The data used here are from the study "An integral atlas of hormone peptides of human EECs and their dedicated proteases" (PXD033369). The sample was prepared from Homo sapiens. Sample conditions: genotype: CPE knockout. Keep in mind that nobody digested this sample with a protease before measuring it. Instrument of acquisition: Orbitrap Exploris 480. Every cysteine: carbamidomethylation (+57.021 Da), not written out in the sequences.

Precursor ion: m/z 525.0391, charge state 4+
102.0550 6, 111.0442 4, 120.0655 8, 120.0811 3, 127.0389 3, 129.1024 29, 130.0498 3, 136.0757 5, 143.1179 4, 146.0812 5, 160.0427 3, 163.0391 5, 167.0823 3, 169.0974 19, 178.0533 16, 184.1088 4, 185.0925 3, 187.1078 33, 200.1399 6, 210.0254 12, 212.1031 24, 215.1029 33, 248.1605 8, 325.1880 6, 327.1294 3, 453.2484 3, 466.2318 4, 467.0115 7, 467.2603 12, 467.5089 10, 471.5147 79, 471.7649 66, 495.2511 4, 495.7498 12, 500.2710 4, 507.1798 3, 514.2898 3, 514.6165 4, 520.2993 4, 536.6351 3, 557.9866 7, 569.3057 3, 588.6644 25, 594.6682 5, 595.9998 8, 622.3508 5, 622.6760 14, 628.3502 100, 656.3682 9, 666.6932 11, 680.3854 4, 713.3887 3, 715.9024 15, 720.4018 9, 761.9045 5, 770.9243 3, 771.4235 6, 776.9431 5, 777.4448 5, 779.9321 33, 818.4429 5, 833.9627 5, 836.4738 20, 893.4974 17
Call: VDPNIQAVRTQEKEQIKT (confidence 99%)
Modifications: none
Formula: C89H153N27O31
Monoisotopic mass: 2096.1226 Da
Mass error: +2.2 ppm
Protein's organism: Homo sapiens
Residues the ladder does not order: V8-I16
Labelled peaks:
102.0550 6 y1-H2O, 111.0442 4 none, 120.0655 8 y1, 120.0811 3 none, 127.0389 3 none, 129.1024 29 none, 130.0498 3 none, 136.0757 5 none, 143.1179 4 none, 146.0812 5 none, 160.0427 3 none, 163.0391 5 none, 167.0823 3 none, 169.0974 19 none, 178.0533 16 none, 184.1088 4 internal PN-CO, 185.0925 3 none, 187.1078 33 a2, 200.1399 6 none, 210.0254 12 none, 212.1031 24 internal PN, 215.1029 33 b2, 248.1605 8 y2, 325.1880 6 internal PNI, 327.1294 3 internal DPN, 453.2484 3 internal PNIQ, 466.2318 4 none, 467.0115 7 none, 467.2603 12 none, 467.5089 10 none, 471.5147 79 y16^4, 471.7649 66 y16^4 isotope, 495.2511 4 none, 495.7498 12 none, 500.2710 4 y17^4, 507.1798 3 none, 514.2898 3 none, 514.6165 4 none, 520.2993 4 none, 536.6351 3 none, 557.9866 7 y14^3, 569.3057 3 none, 588.6644 25 none, 594.6682 5 none, 595.9998 8 y15^3, 622.3508 5 none, 622.6760 14 none, 628.3502 100 y16^3, 656.3682 9 none, 666.6932 11 y17^3, 680.3854 4 y11^2, 713.3887 3 none, 715.9024 15 y12^2, 720.4018 9 none, 761.9045 5 none, 770.9243 3 y13-H2O^2, 771.4235 6 y13-NH3^2, 776.9431 5 none, 777.4448 5 none, 779.9321 33 y13^2, 818.4429 5 none, 833.9627 5 none, 836.4738 20 y14^2, 893.4974 17 y15^2